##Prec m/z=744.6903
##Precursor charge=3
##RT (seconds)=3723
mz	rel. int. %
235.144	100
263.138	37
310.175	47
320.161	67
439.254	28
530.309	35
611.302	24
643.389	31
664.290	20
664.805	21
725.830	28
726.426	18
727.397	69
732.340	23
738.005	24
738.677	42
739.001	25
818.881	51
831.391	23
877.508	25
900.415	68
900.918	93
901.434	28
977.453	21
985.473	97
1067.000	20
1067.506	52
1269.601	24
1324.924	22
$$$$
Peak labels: 310.18 (y2), 611.30 (y5), 725.83 (y12 2+), 818.88 (y14 2+), 900.42 (y15 2+), 985.47 (y17 2+), 1067.00 (y18 2+), 263.14 (b2), 320.16 (b3), 1067.51 (b10-NH3), 235.14 (a2), 738.68 (parent-H2O 3+), 900.92 (y15 2+ iso1)
Matches:
#1 VYGLYSVTNSREHDTAEYK (90%)
Formula: C98H146N26O34 | Explained intensity: 62% | Bond coverage: 8 of 18 | Protein's organism: Mus musculus | Precursor neutral mass: 2231.049 Da | Stretches of unproven order: S6-V7, T8-D14, T15-E17, Y18-K19

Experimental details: The sample was prepared from Mus musculus. Proteolysis was carried out with trypsin. Instrument: Orbitrap Exploris 480, HCD.